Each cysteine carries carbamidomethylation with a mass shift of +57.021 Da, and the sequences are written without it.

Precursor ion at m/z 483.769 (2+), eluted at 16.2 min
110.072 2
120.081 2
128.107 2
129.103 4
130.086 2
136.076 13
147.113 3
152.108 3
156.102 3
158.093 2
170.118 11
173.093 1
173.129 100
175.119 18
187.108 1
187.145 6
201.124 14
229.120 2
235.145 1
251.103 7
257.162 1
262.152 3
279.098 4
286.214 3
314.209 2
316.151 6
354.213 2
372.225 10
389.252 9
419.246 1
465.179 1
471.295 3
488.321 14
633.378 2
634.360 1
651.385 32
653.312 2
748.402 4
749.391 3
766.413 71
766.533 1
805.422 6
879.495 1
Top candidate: SLDYVK(+86.04)R
Est. probability: 90%
Mods: hydroxyisobutyrylation on K6
Formula: C43H71N11O14
Theoretical neutral mass: 965.5182 Da
Bonds covered: 6 of 6
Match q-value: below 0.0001
Species: Mus musculus
Precursor neutral mass: 965.523 Da
Peak identities:
110.072 2 ?
120.081 2 ?
128.107 2 ?
129.103 4 ?
130.086 2 ?
136.076 13 Imm-Y
147.113 3 ?
152.108 3 ?
156.102 3 ?
158.093 2 y1-NH3
170.118 11 ?
173.093 1 ?
173.129 100 a2
175.119 18 y1
187.108 1 ?
187.145 6 ?
201.124 14 b2
229.120 2 internal LD
235.145 1 ?
251.103 7 internal DY-CO
257.162 1 ?
262.152 3 ?
279.098 4 internal DY
286.214 3 internal VK(+86.04)-CO
314.209 2 internal VK(+86.04)
316.151 6 b3
354.213 2 ?
372.225 10 y2-NH3
389.252 9 y2
419.246 1 ?
465.179 1 ?
471.295 3 y3-NH3
488.321 14 y3
633.378 2 y4-H2O
634.360 1 y4-NH3
651.385 32 y4
653.312 2 ?
748.402 4 y5-H2O
749.391 3 y5-NH3
766.413 71 y5
766.533 1 ?
805.422 6 ?
879.495 1 y6

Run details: Taxon: Mus musculus. Cleaved with trypsin. Spectra were acquired by HCD fragmentation; the instrument was Q Exactive Plus.